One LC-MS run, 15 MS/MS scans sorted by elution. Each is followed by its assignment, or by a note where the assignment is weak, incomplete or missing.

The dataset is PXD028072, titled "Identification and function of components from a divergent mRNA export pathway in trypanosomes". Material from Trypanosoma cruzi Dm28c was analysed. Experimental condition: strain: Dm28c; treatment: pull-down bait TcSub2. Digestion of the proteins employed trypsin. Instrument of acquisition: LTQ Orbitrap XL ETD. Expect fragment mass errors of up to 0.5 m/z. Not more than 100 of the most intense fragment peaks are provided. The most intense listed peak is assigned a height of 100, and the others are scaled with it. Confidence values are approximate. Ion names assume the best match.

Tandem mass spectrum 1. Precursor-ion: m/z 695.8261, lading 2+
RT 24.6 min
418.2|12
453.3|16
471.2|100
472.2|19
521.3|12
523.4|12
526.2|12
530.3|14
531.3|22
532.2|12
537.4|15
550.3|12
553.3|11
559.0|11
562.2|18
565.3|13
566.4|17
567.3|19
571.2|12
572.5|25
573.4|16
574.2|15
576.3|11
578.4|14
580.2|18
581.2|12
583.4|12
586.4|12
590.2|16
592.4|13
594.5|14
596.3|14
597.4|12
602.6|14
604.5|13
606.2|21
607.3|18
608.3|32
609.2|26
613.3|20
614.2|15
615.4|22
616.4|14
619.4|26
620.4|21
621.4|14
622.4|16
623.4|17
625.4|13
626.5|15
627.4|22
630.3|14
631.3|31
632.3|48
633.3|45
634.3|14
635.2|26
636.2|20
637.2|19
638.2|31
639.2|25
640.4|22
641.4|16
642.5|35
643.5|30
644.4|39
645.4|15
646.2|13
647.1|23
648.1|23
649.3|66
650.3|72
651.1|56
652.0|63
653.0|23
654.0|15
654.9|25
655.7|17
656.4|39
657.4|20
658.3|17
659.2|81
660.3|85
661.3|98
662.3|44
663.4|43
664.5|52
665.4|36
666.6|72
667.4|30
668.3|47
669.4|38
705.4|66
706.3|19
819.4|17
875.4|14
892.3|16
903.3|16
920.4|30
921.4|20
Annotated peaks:
- 471.2: y4+
- 472.2: y4+ isotope
- 608.3: y5+
- 660.3: y12++
- 705.4: y6+
- 706.3: y6+ isotope
- 819.4: y7+
- 920.4: b9+
- 921.4: b9+ isotope
Sequence: AS(+27.99)AAENNPHPAQR 0.55; or (+27.99)-ASAAENNPHPAQR 0.20
The site of the modification is ambiguous.

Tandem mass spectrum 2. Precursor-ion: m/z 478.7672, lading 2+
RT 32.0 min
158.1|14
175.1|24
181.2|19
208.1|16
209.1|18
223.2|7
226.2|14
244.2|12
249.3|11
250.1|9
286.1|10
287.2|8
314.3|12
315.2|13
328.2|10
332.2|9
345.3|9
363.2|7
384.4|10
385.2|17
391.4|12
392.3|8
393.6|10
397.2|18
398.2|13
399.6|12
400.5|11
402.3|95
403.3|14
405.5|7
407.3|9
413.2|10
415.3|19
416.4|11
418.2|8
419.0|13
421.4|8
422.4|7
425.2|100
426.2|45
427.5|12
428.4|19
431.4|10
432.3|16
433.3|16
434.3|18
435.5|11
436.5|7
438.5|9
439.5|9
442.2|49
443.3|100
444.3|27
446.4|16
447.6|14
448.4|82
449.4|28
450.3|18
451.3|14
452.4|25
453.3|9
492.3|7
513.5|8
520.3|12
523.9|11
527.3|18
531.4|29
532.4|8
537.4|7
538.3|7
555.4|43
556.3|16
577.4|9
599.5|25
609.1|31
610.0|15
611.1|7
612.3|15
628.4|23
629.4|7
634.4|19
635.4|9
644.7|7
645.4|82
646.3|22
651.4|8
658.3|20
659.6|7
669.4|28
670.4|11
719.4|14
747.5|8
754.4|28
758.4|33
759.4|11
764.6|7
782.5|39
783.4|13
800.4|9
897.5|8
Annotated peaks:
- 158.1: y1-NH3+
- 175.1: y1+
- 328.2: y3-NH3+
- 345.3: y3+
- 385.2: y4-NH3+
- 402.3: y4+
- 403.3: y4+ isotope
- 531.4: y5+
- 532.4: y5+ isotope
- 537.4: b4-H2O+
- 555.4: b4+
- 556.3: b4+ isotope
- 612.3: b5+
- 628.4: y6-NH3+
- 629.4: y6-NH3+ isotope
- 645.4: y6+
- 646.3: y6+ isotope
- 651.4: b6-H2O+
- 669.4: b6+
- 670.4: b6+ isotope
- 758.4: y7+
- 759.4: y7+ isotope
- 764.6: b7-H2O+
- 782.5: b7+
- 783.4: b7+ isotope
Sequence: (+42.01)-RLNEGGLR 0.85
Molecular formula: C39H69N15O13

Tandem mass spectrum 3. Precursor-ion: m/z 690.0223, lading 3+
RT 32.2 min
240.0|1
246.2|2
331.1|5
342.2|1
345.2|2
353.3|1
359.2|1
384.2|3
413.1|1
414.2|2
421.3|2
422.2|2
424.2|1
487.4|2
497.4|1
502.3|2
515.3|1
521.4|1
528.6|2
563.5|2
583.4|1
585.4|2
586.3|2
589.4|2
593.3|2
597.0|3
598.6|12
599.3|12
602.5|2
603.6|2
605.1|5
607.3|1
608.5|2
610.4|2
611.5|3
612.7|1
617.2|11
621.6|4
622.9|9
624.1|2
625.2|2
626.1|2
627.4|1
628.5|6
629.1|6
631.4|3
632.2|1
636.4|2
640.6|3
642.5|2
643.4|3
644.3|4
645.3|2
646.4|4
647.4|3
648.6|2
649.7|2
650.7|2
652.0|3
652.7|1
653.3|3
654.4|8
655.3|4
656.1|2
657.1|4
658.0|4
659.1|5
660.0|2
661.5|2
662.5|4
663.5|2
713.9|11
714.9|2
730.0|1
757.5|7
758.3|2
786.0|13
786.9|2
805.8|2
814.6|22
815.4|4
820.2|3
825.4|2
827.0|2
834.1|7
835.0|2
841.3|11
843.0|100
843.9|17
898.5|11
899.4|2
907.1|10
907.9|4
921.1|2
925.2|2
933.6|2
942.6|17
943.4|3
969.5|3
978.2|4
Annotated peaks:
- 384.2: b4+
- 599.3: y20-H2O+++ or y20-NH3+++
- 631.4: y6+
- 632.2: y6+ isotope
- 713.9: y15++
- 757.5: y16++
- 786.0: y17++
- 814.6: y18++
- 841.3: y8+
- 843.0: y19++
- 898.5: b12+
- 899.4: b12+ isotope
- 907.1: y20++
- 942.6: y21++
- 978.2: y22++
Sequence: LAAQGGGSGGAANSKPLLS(+27.99)GGNR 0.75

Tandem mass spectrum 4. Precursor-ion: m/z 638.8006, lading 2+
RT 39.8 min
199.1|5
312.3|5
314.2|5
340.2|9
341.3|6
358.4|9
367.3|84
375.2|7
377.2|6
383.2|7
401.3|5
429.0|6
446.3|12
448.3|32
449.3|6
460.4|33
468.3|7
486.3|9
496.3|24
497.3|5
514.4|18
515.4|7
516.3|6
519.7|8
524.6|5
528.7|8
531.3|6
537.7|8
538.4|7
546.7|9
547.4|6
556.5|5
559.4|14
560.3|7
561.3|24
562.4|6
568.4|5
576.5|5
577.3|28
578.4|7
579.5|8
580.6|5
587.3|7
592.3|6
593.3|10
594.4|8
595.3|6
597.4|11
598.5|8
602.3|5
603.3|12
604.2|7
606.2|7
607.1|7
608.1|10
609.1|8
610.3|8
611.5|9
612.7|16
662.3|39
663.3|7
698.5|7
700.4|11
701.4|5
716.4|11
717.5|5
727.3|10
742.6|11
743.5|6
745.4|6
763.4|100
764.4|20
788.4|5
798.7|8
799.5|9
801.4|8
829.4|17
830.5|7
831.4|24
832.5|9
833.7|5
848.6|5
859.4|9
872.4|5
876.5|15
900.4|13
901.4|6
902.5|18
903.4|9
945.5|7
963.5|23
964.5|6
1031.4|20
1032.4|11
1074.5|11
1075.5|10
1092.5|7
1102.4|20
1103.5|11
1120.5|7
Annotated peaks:
- 340.2: b3-H2O+
- 358.4: y6-H2O++ or b3+
- 367.3: y6++
- 377.2: y3+
- 401.3: a4+
- 448.3: y4+
- 449.3: y4+ isotope
- 460.4: y8++
- 559.4: y10-H2O++ or y5-H2O+
- 577.3: y5+
- 578.4: y5+ isotope
- 700.4: b6+
- 701.4: b6+ isotope
- 716.4: y6-NH3+
- 717.5: y6-NH3+ isotope
- 801.4: a7+
- 829.4: b7+
- 831.4: y7-NH3+
- 832.5: y7-NH3+ isotope
- 872.4: a8+
- 900.4: b8+
- 902.5: y8-NH3+
- 903.4: y8-NH3+ isotope
- 1031.4: b9+
- 1032.4: b9+ isotope
- 1074.5: a10+
- 1102.4: b10+
- 1103.5: b10+ isotope
Sequence: (+27.99)-LSEADREAMAR 0.85; or LS(+27.99)EADREAMAR 0.05
The site of the modification is ambiguous.
Molecular formula: C50H85N17O20S

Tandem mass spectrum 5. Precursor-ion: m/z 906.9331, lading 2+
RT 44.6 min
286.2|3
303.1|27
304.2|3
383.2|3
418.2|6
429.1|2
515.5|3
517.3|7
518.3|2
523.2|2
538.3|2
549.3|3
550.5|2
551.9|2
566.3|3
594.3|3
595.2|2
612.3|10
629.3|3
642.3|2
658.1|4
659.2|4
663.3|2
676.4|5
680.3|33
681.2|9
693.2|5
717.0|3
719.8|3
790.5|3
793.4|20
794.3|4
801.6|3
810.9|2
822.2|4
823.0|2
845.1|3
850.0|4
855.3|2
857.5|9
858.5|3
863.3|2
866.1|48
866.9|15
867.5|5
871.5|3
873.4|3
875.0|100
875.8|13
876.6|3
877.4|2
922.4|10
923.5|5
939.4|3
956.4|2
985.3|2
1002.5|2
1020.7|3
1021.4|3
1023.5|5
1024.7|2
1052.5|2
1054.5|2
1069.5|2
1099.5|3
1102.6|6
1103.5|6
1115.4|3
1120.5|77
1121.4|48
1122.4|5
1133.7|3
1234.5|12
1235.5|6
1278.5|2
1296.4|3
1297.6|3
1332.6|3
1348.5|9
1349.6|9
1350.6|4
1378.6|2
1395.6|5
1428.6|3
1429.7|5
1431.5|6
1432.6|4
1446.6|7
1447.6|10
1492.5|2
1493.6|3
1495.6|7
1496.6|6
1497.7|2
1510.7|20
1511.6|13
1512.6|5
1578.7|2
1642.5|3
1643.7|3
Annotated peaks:
- 303.1: y2+
- 418.2: y3+
- 517.3: y4+
- 518.3: y4+ isotope
- 663.3: y5-NH3+
- 680.3: y5+
- 681.2: y5+ isotope
- 693.2: b5+
- 793.4: y6+
- 794.3: y6+ isotope
- 873.4: b7-H2O+
- 922.4: y7+
- 923.5: y7+ isotope
- 1023.5: y8+
- 1024.7: y8+ isotope
- 1102.6: y9-H2O+
- 1103.5: y9-NH3+
- 1115.4: b9-H2O+
- 1120.5: y9+
- 1121.4: y9+ isotope
- 1234.5: y10+
- 1235.5: y10+ isotope
- 1278.5: b10-H2O+
- 1348.5: y11+
- 1349.6: y11+ isotope
- 1378.6: b11-NH3+
- 1395.6: b11+
- 1493.6: b12-NH3+
- 1495.6: y12+
- 1496.6: y12+ isotope
- 1510.7: b12+
- 1511.6: b12+ isotope
Sequence: (+42.01)-KFM(+15.99)NNPTEIYVDQR 0.90
Molecular formula: C79H121N21O26S; Protein: RNA helicase (TCDM_04204, V5B1V6)

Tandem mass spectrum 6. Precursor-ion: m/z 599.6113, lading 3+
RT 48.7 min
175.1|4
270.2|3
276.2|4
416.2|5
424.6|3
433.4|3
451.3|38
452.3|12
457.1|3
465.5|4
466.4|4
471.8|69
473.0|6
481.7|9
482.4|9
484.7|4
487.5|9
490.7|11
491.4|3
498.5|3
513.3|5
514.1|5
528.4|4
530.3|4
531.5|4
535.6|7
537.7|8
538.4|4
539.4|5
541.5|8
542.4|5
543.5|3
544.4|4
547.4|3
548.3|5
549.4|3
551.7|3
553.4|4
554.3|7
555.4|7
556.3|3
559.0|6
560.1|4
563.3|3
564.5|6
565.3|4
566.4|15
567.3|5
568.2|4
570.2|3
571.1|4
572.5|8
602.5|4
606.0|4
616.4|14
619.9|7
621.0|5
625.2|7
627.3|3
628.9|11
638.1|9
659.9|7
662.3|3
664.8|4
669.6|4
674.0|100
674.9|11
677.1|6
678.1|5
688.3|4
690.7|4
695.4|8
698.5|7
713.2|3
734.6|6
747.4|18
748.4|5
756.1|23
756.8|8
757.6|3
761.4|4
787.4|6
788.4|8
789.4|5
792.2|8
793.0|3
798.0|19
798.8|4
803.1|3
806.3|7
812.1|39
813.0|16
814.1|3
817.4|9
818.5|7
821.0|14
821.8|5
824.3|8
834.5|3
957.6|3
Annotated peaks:
- 270.2: b3+
- 433.4: y3-H2O+
- 451.3: y3+
- 452.3: y3+ isotope
- 471.8: y10+++
- 487.5: b8++
- 490.7: y7++
- 566.4: y4+
- 567.3: y4+ isotope
- 616.4: b10++
- 628.9: y9++
- 674.0: b11++
- 695.4: y5+
- 747.4: b12++
- 812.1: b13++
- 817.4: b7+
- 821.0: y12++
Sequence: (+27.99)-GALDRFEREEDFER 0.85
Molecular formula: C76H113N23O28

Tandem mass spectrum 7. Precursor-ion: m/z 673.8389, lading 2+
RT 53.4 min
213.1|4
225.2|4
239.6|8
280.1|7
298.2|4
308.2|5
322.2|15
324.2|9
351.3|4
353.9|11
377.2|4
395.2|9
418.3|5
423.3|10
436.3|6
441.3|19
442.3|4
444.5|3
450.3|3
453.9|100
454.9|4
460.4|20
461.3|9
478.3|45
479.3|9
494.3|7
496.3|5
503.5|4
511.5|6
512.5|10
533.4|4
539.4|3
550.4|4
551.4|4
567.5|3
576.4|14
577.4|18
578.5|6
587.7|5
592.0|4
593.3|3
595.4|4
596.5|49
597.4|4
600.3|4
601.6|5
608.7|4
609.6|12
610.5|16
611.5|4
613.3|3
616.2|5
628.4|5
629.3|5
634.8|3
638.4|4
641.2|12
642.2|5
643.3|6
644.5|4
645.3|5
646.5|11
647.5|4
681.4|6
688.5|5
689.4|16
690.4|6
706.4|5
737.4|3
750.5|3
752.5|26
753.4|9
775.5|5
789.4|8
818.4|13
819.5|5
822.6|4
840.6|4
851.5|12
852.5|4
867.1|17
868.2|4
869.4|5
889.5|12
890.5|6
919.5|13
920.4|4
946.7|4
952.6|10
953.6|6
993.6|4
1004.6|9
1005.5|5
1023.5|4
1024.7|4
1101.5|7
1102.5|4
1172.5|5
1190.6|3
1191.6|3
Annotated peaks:
- 213.1: b2+
- 298.2: a3+
- 308.2: b3-H2O+
- 322.2: y2+
- 353.9: y5++
- 423.3: b4-H2O+
- 441.3: b4+
- 442.3: b4+ isotope
- 453.9: y7++
- 460.4: y3-H2O+
- 478.3: y3+
- 479.3: y3+ isotope
- 494.3: b5-H2O+
- 576.4: y4-NH3+
- 593.3: y4+
- 596.5: y10++
- 613.3: a6+
- 641.2: b6+
- 642.2: b6+ isotope
- 688.5: y5-H2O+
- 689.4: y5-NH3+
- 690.4: y5-NH3+ isotope
- 706.4: y5+
- 818.4: y6-NH3+
- 819.5: y6-NH3+ isotope
- 851.5: b8-H2O+
- 852.5: b8-H2O+ isotope
- 869.4: b8+
- 889.5: y7-NH3+
- 890.5: y7-NH3+ isotope
- 1004.6: y8-NH3+
- 1005.5: y8-NH3+ isotope
- 1172.5: b10+
- 1191.6: y10+
Sequence: (+26.02)-EGLDAELDRFR 0.90

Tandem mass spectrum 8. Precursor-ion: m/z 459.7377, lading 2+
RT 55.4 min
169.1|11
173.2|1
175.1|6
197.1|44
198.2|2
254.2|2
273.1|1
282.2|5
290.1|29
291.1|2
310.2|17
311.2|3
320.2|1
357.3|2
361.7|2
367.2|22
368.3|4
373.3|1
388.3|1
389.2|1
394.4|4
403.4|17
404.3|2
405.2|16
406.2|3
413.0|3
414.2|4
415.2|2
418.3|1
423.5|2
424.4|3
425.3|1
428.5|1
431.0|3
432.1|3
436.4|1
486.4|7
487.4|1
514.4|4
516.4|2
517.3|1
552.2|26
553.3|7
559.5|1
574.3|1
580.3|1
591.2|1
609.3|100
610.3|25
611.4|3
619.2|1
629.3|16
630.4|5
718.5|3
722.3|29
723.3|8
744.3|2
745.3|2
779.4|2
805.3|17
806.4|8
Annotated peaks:
- 169.1: a2+
- 175.1: y1+
- 197.1: b2+
- 282.2: a3+
- 290.1: y2+
- 310.2: b3+
- 367.2: b4+
- 368.3: b4+ isotope
- 405.2: y3+
- 406.2: y3+ isotope
- 486.4: a5+
- 514.4: b5+
- 552.2: y4+
- 553.3: y4+ isotope
- 609.3: y5+
- 610.3: y5+ isotope
- 629.3: b6+
- 630.4: b6+ isotope
- 722.3: y6+
- 723.3: y6+ isotope
- 744.3: b7+
- 779.4: y7+
Sequence: (+26.02)-LGIGFDDR 0.45; or (+26.02)-LGLGFDDR 0.45
Leucine and isoleucine cannot be told apart here.

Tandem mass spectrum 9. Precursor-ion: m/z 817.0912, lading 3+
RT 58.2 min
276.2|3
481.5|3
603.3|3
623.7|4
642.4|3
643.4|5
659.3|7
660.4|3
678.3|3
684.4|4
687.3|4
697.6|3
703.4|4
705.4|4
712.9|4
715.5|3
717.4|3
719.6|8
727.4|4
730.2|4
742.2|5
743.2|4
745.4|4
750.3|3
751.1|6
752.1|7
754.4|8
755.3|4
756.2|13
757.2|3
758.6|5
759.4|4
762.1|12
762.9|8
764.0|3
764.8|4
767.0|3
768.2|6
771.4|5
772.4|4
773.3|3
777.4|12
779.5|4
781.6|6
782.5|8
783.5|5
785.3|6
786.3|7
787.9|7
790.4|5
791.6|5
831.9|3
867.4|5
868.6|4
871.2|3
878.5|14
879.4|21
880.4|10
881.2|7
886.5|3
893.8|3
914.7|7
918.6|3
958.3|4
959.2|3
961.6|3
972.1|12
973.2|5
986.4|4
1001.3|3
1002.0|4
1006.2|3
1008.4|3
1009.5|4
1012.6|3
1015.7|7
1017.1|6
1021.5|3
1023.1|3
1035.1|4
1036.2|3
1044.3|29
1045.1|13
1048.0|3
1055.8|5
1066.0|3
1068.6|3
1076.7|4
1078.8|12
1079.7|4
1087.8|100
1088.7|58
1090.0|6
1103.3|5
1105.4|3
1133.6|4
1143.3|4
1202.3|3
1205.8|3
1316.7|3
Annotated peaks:
- 276.2: b2+
- 643.4: y5+
- 762.1: y22-H2O+++
- 879.4: y16++
- 961.6: y8+
- 972.1: y18++
- 1044.3: y20++
- 1078.8: y21-H2O++
- 1087.8: y21++
- 1133.6: b11+
- 1316.7: y12+
Sequence: FQSGSS(+27.99)AQQAIAGLNGFNILNKR 0.70; or FQSGS(+27.99)SAQQAIAGLNGFNILNKR 0.15
The site of the modification is ambiguous.

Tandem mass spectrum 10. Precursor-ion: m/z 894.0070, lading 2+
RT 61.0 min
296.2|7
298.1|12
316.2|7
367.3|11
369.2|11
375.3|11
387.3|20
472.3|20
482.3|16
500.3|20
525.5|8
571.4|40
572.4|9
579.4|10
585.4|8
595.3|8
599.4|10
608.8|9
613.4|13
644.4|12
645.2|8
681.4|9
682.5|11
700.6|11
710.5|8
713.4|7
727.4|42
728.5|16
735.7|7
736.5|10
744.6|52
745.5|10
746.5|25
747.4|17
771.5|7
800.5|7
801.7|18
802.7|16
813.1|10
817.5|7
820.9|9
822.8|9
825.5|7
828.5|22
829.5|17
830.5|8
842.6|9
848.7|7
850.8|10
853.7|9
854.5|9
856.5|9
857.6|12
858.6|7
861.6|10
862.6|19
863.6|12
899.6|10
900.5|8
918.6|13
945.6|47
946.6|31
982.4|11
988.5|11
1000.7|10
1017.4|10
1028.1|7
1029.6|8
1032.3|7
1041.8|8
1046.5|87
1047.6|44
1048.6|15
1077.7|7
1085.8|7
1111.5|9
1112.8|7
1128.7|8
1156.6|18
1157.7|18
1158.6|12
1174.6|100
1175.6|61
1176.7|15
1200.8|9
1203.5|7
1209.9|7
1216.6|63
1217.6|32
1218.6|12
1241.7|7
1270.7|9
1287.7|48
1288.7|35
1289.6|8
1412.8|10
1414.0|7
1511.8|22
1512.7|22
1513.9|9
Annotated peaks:
- 369.2: b4-H2O+
- 375.3: y3+
- 387.3: b4+
- 472.3: a5+
- 482.3: b5-H2O+
- 500.3: b5+
- 571.4: y5+
- 572.4: y5+ isotope
- 585.4: a6+
- 595.3: b6-H2O+
- 613.4: b6+
- 644.4: y11++
- 710.5: y6-NH3+
- 713.4: a7+
- 727.4: y6+
- 728.5: y6+ isotope
- 744.6: y13++
- 825.5: b8-NH3+
- 856.5: y7-H2O+
- 945.6: y8+
- 946.6: y8+ isotope
- 1029.6: y9-NH3+
- 1046.5: y9+
- 1047.6: y9+ isotope
- 1156.6: y10-H2O+
- 1174.6: y10+
- 1175.6: y10+ isotope
- 1216.6: b11+
- 1217.6: b11+ isotope
- 1270.7: y11-NH3+
- 1287.7: y11+
- 1288.7: y11+ isotope
- 1412.8: b13+
- 1511.8: b14+
- 1512.7: b14+ isotope
Sequence: ALDSLIQTAFRPVVT(+27.99)K 0.90
Molecular formula: C81H135N21O24; Protein: Uncharacterized protein (TCDM_06825, V5BFQ6)

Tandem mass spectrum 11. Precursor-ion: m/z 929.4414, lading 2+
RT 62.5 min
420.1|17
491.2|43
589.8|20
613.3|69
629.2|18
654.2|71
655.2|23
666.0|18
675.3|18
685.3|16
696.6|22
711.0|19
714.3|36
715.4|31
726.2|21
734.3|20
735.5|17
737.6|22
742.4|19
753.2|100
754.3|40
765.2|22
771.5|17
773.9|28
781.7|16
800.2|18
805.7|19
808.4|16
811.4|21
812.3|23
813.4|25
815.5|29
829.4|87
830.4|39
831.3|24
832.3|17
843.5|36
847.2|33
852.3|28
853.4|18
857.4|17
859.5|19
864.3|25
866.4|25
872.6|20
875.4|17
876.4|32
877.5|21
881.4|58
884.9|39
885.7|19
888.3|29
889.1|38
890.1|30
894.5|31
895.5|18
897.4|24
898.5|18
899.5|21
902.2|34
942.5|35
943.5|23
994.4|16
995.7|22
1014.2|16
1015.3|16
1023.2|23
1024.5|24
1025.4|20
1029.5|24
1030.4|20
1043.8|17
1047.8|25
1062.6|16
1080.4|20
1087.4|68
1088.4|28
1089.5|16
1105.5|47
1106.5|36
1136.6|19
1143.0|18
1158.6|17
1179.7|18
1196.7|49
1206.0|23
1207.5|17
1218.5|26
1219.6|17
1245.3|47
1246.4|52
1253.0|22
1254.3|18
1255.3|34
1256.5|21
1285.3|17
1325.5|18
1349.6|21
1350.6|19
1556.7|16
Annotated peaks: -
Sequence: unassigned

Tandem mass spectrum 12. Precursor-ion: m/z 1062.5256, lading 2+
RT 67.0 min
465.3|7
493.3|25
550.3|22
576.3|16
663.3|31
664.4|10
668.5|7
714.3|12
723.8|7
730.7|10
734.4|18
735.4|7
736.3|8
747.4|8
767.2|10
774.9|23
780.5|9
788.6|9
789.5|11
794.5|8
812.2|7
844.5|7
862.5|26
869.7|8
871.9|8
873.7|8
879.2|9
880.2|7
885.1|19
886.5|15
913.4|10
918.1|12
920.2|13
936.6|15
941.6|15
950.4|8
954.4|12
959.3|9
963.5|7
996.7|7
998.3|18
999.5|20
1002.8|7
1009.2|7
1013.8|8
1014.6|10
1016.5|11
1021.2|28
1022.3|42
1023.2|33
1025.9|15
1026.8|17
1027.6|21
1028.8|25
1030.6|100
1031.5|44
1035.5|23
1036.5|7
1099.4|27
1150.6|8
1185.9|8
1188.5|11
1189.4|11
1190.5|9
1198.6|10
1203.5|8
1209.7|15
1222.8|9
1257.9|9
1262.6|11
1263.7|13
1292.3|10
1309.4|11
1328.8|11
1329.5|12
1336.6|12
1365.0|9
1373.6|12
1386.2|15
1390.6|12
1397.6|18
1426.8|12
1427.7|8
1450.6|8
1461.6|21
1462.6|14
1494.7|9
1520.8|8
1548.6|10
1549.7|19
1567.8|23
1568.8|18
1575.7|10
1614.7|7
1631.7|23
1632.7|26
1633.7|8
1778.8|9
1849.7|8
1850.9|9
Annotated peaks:
- 465.3: a4+
- 493.3: b4+
- 550.3: b5+
- 576.3: y5+
- 663.3: b6+
- 664.4: b6+ isotope
- 668.5: b11++
- 734.4: b7+
- 735.4: b7+ isotope
- 789.5: y7+
- 844.5: b8-H2O+
- 862.5: b8+
- 885.1: y15++
- 936.6: y8+
- 941.6: y16++
- 1099.4: y9+
- 1188.5: b10+
- 1262.6: y10+
- 1373.6: y11-NH3+
- 1390.6: y11+
- 1461.6: y12+
- 1462.6: y12+ isotope
- 1548.6: b13+
- 1614.7: y14-NH3+
- 1631.7: y14+
- 1632.7: b14-NH3+
- 1633.7: b14-NH3+ isotope
- 1778.8: b15+
- 1849.7: b16+
- 1850.9: b16+ isotope
Sequence: (+27.99)-LTLHGLAQYYM(+15.99)NVTEAQK 0.60; or LT(+27.99)LHGLAQYYM(+15.99)NVTEAQK 0.25
The site of the modification is ambiguous.
Protein: RNA helicase (TCDM_04204, V5B1V6)

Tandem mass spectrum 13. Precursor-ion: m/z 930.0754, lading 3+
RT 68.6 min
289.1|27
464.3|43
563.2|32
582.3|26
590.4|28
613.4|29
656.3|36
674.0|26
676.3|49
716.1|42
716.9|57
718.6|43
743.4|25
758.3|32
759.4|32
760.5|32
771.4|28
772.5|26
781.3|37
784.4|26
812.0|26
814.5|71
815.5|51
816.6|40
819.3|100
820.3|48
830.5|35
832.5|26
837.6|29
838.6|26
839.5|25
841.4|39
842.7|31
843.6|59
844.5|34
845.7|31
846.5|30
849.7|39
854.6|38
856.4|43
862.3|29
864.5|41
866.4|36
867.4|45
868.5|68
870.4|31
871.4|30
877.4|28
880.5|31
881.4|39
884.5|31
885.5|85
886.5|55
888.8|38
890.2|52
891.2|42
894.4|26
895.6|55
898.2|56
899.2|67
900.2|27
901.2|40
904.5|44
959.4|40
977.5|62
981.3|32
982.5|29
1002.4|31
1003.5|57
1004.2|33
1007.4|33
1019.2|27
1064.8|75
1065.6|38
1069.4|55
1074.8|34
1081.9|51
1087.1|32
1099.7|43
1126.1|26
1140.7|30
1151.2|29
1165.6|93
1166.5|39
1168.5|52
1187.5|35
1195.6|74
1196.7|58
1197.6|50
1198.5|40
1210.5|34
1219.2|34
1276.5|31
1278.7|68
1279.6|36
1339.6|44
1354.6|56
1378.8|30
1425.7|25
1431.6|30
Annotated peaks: -
Sequence: not identified

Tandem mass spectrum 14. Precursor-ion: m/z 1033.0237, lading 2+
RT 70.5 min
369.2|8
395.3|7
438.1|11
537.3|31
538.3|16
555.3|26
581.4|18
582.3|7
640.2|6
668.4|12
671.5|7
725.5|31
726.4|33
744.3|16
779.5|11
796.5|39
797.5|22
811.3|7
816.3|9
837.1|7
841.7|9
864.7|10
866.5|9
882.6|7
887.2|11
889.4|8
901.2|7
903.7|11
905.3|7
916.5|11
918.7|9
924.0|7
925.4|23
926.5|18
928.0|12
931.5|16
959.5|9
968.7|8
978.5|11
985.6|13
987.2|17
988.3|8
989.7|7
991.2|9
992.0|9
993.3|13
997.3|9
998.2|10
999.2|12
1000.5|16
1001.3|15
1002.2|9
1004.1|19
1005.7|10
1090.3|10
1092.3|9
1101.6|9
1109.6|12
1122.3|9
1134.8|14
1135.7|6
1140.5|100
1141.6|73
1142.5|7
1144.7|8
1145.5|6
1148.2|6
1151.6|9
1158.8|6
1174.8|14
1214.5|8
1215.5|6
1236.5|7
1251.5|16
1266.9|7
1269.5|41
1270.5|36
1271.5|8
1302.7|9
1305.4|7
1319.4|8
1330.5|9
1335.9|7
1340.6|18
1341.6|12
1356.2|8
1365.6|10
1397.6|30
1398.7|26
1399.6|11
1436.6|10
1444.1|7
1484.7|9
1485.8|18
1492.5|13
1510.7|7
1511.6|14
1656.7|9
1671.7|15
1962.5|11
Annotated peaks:
- 369.2: b4+
- 395.3: y3+
- 537.3: b6-H2O+
- 555.3: b6+
- 581.4: y4+
- 582.3: y4+ isotope
- 668.4: b7+
- 725.5: b8+
- 726.4: y5-H2O+
- 744.3: y5+
- 796.5: b9+
- 797.5: b9+ isotope
- 925.4: b10+
- 1140.5: y9+
- 1141.6: y9+ isotope
- 1251.5: y10-H2O+
- 1269.5: y10+
- 1270.5: y10+ isotope
- 1340.6: y11+
- 1341.6: y11+ isotope
- 1397.6: y12+
- 1398.7: y12+ isotope
- 1484.7: b15+
- 1510.7: y13+
Sequence: (+26.02)-AAVTSVLGAEPIDAYWYGR 0.85
Protein: Uncharacterized protein (TCDM_04668, V5BG30)

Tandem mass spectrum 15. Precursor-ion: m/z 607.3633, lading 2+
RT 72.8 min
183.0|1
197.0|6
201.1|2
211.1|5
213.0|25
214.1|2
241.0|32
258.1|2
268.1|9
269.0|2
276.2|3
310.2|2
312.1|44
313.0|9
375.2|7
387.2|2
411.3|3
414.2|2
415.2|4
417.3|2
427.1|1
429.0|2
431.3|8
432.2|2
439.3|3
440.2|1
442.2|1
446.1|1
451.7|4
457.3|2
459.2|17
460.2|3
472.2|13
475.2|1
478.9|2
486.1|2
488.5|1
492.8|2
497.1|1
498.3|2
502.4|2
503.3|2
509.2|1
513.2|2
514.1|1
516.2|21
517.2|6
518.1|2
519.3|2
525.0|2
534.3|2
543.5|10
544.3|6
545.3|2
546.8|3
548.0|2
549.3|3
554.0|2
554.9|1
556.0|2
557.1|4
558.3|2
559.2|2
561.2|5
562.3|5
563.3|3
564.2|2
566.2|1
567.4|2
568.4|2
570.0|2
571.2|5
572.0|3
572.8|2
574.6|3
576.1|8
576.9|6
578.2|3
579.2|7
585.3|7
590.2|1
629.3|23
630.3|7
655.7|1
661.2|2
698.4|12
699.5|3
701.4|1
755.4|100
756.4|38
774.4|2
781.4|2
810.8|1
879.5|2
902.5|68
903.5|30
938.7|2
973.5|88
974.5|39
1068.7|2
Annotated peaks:
- 213.0: a2+
- 241.0: b2+
- 276.2: y2+
- 312.1: b3+
- 375.2: y3+
- 431.3: a4+
- 451.7: y8++
- 459.2: b4+
- 460.2: b4+ isotope
- 498.3: b5-H2O+
- 516.2: b5+
- 517.2: b5+ isotope
- 567.4: y5-H2O+
- 585.3: y5+
- 629.3: b6+
- 630.3: b6+ isotope
- 698.4: y6+
- 699.5: y6+ isotope
- 755.4: y7+
- 756.4: y7+ isotope
- 902.5: y8+
- 903.5: y8+ isotope
- 973.5: y9+
- 974.5: y9+ isotope
Sequence: (+26.02)-TLAFGIPIVEK 0.90
Protein: RNA helicase (TCDM_07268, V5BEY7)